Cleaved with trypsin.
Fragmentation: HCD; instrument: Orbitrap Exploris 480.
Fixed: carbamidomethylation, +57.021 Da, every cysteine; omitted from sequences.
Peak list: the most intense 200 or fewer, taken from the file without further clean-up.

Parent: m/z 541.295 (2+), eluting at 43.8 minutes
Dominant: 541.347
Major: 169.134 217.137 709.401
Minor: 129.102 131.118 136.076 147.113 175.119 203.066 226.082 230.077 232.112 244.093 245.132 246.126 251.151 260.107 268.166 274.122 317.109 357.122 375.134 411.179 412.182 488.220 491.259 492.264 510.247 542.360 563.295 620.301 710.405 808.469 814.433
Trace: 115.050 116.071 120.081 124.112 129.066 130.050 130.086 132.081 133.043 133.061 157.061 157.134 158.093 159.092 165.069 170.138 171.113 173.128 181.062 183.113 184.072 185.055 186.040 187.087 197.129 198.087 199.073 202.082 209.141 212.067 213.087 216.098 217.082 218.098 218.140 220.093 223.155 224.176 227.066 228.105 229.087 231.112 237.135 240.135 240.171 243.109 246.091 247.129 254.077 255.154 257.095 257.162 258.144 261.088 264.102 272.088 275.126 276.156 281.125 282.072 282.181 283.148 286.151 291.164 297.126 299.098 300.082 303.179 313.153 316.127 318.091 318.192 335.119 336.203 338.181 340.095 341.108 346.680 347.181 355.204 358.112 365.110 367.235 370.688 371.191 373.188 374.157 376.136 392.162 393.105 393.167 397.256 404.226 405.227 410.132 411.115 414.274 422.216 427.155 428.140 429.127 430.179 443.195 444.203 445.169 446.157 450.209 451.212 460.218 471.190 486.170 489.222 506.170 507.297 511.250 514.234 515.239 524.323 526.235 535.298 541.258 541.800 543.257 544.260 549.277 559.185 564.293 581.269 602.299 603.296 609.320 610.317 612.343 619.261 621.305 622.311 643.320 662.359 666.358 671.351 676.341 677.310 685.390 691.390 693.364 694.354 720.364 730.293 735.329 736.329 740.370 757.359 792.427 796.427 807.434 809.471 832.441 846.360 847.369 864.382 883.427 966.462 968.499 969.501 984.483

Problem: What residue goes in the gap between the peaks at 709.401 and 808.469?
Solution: Gap: 99.068 | Match: valine (V) | Residue mass: 99.068

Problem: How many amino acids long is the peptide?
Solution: It contains 9 residues.

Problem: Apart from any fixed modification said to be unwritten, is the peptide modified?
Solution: No, nothing to report.

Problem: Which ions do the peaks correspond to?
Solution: 147.113 is y(1) +K; 397.256 is y(3) +HL; 612.343 is y(5) +SQ; 709.401 is y(6) +P; 355.204 is y(6)^2+; 808.469 is y(7) +V; 968.499 is y(8) +C; 274.122 is b(2) +IC; 373.188 is b(3) +V; 129.102 is y(1)-H2O; 130.086 is y(1)-NH3; 691.390 is y(6)-H2O; 246.126 is a(2); 133.043 is immonium C(cam); 247.129 is a(2) 13C; 275.126 is b(2) 13C; 710.405 is y(6) 13C; 809.471 is y(7) 13C; 969.501 is y(8) 13C

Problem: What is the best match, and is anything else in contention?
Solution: ICVPSQHLK (confidence 99%)
Probably mixed in: SWHVVM(+15.99)QDESTQR (3+), giving 175.119 is y(1); 303.179 is y(2); 404.226 is y(3); 411.179 is b(3); 491.259 is y(4); 510.247 is b(4); 609.320 is b(5); 620.301 is y(5); 735.329 is y(6)